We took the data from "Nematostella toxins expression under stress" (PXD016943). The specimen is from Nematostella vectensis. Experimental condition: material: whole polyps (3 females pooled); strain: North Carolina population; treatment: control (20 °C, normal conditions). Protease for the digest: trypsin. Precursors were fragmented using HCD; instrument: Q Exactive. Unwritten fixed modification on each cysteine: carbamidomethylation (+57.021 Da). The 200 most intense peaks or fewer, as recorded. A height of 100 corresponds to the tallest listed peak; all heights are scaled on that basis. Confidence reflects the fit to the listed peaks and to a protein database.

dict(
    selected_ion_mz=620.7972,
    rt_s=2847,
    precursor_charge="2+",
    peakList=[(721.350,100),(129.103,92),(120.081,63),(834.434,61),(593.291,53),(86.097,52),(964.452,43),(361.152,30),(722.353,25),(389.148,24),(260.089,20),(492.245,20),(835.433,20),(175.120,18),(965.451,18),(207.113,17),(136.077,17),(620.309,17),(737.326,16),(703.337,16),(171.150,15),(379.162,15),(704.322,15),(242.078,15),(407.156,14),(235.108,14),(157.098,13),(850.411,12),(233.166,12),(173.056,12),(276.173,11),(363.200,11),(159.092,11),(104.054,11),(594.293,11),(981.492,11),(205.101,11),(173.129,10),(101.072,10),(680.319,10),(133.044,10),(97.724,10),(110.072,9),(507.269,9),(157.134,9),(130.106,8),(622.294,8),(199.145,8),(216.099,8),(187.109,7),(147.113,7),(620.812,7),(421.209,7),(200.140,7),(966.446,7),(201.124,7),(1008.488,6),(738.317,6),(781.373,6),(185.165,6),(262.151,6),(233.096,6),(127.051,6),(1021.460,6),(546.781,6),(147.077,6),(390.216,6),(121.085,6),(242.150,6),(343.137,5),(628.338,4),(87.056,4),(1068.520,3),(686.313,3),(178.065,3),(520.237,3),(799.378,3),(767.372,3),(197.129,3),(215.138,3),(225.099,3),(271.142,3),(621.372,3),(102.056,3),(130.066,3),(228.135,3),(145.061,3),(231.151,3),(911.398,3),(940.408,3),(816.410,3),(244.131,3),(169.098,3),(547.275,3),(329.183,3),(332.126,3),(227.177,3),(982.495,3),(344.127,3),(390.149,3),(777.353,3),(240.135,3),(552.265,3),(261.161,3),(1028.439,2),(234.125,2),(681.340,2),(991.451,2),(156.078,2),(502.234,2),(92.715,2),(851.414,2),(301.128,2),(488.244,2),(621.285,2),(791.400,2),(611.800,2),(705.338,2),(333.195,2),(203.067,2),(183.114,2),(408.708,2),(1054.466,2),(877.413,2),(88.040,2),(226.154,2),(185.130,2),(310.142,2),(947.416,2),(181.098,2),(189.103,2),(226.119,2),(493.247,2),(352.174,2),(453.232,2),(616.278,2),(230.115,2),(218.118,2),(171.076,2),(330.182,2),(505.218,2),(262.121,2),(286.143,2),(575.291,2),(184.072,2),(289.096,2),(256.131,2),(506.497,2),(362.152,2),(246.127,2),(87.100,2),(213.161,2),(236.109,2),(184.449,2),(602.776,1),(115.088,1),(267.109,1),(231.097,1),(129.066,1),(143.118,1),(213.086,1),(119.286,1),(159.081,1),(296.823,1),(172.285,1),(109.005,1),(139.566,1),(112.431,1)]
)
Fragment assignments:
y1 +R 175.120
y2 +S 262.151
y3 +T 363.200
y4 +E 492.245
y5 +T 593.291
y6 +Q 721.350
y7 +I 834.434
b2 +GD 173.056
b3 +S 260.089
b4 +F 407.156
b5 +I 520.237
y6-H2O 703.337
y6-NH3 704.322
y6-H2O^2 352.174
b3-H2O 242.078
b4-H2O 389.148
b5-H2O 502.234
a2 145.061
a4 379.162
DS internal 203.067
SF-CO internal 207.113
TE-H2O internal 213.086
QT internal 230.115
TE internal 231.097
FI-CO internal 233.166
SF internal 235.108
IQ internal 242.150
FI internal 261.161
Imm-L/I 86.097
Imm-D 88.040
Imm-Q 101.072
Imm-E 102.056
Imm-F 120.081
Imm-L/I iso1 87.100
Imm-F iso1 121.085
SF internal iso1 236.109
b4-H2O iso1 390.149
y4 iso1 493.247
y5 iso1 594.293
y6 iso1 722.353
y7 iso1 835.433
ID: GDSFIQTETSR (almost certain, 99%)
PTMs: none | Elemental formula: C51H81N15O21 | Calculated monoisotopic mass: 1239.5731 Da | Explained intensity: 48% | Cleavages seen: 9 of 10 | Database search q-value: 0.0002